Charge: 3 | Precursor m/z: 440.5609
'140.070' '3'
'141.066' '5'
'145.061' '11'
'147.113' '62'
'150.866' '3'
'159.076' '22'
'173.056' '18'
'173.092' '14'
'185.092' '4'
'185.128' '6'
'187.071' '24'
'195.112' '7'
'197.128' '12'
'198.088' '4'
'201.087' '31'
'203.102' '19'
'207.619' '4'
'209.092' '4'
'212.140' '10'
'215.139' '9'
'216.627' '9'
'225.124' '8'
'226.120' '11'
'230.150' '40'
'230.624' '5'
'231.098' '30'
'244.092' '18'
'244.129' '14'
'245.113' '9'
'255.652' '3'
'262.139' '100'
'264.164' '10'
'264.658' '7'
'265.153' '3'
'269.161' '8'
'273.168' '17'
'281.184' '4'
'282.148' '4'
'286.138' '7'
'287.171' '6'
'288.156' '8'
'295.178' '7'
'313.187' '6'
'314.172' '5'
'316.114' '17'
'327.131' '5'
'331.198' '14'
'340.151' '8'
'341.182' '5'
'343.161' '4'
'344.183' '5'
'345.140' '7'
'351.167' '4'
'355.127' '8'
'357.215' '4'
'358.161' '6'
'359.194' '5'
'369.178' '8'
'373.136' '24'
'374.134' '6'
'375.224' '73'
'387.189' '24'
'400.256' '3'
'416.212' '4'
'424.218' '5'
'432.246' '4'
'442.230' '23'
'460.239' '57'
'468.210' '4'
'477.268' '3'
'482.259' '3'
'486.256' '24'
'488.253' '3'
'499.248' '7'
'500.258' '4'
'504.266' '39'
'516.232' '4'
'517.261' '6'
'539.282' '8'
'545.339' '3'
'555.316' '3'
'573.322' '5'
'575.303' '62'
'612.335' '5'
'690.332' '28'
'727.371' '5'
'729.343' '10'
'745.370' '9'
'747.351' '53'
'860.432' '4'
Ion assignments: 262.14 y(2), 375.22 y(3), 575.30 y(5), 147.11 y(1), 460.24 b(4), 747.35 y(7), 230.15 b(2), 504.27 y(4), 201.09 internal-AE, 231.10 internal-TE, 690.33 y(6), 486.26 y(4)-H2O, 187.07 internal-DA, 373.14 internal-GDAE, 442.23 b(4)-H2O, 159.08 internal-DA-CO, 203.10 internal-TE-CO, 173.06 internal-GD, 244.09 internal-GDA, 316.11 internal-DAE, 244.13 y(2)-H2O, 173.09 internal-AE-CO, 331.20 b(3), 145.06 internal-GD-CO, 729.34 y(7)-H2O, 212.14 b(2)-H2O, 245.11 y(2)-NH3, 745.37 b(7), 288.16 y(5)++, 340.15 internal-EID-H2O, 286.14 internal-IGD, 313.19 b(3)-H2O, 358.16 internal-EID, 341.18 internal-KTE-H2O, 314.17 b(3)-NH3, 612.34 b(6)-H2O, 359.19 internal-KTE, 344.18 internal-TEI, 573.32 b(5), 230.62 b(4)++, 860.43 y(8), 432.25 a(4), 357.22 y(3)-H2O, 555.32 b(5)-H2O
Putative IDs:
  TKTEIGDAEIDK [near certain]
Modified residues: none | Calculated monoisotopic mass: 1318.6616 Da | Mass error: -0.6 ppm | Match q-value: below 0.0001 | From protein: Trigger factor (tig, Q1LM61) | Protein's organism: Cupriavidus metallidurans | Neutral mass: 1318.661 Da | Stretches of unproven order: T1-K2

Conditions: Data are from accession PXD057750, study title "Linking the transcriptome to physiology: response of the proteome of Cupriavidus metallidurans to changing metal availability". The sample analysed here came from Cupriavidus metallidurans CH34. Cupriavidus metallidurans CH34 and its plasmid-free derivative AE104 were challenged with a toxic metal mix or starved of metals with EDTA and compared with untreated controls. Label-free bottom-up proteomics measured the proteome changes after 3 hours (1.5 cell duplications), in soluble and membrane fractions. Experimental condition: medium: Tris-buffered mineral salt medium with sodium gluconate. Protease used: trypsin. Fragmentation was carried out by HCD, with Orbitrap Exploris 480 as the instrument.